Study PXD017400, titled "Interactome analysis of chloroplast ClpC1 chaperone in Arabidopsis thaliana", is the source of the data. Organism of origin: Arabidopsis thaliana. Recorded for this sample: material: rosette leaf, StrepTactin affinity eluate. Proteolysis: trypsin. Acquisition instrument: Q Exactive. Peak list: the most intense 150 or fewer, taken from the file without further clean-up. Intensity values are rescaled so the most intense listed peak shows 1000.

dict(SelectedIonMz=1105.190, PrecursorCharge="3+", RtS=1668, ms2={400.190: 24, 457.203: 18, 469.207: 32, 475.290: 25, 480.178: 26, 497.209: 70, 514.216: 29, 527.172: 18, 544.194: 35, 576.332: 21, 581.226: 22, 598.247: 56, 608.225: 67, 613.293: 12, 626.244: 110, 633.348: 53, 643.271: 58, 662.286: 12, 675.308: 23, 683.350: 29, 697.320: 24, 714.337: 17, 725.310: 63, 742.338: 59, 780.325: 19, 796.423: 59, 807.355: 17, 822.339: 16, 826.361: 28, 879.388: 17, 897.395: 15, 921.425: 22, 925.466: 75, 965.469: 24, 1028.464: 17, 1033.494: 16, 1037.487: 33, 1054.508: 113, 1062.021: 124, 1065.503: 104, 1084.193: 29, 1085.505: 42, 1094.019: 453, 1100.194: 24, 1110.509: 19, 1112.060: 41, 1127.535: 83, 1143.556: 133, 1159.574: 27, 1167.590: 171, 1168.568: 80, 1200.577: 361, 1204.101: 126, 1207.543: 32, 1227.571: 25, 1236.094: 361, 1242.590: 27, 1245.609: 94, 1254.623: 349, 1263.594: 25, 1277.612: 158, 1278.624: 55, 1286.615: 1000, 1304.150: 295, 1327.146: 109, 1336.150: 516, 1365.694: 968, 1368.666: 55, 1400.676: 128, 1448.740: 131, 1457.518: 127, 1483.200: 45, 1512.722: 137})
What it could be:
#1 VGENNEVTANVGGGSSSNKM[+15.9949]PTLEEYGTNLTK (prob. 0.99)
Modified residues: oxidation on M20 | Formula: C136H221N39O55S | Calculated mass: 3312.5416 Da | Bonds covered: 16 of 31 | Protein match: Chaperone protein ClpC1, chloroplastic (CLPC1, Q9FI56) | Precursor neutral mass: 3312.548 Da
Fragment matches: {"1286.62": "y25++", "1365.69": "y12", "1336.15": "y26++", "1094.02": "y21++", "1236.09": "y24++", "1200.58": "y23++", "1254.62": "y25-CH4SO++", "1304.15": "y26-CH4SO++", "1167.59": "y10", "1277.61": "y25-H2O++", "1512.72": "y13", "1143.56": "y22++", "1448.74": "y13-CH4SO", "1400.68": "y27++", "1204.10": "y24-CH4SO++", "1062.02": "y21-CH4SO++", "1054.51": "y9", "626.24": "b6-NH3", "1327.15": "y26-H2O++", "1065.50": "y20++", "1127.54": "b11", "1168.57": "y23-CH4SO++", "925.47": "y8", "725.31": "b7-NH3", "796.42": "y7", "742.34": "b7", "643.27": "b6", "1368.67": "y27-CH4SO++", "1085.51": "y21-NH3++", "1037.49": "y9-NH3", "683.35": "y12++", "826.36": "b8-NH3", "475.29": "y4", "1227.57": "y24-NH3++", "576.33": "y5", "1110.51": "b11-NH3", "457.20": "int. NNEV", "1028.46": "b10", "897.40": "b9-NH3"}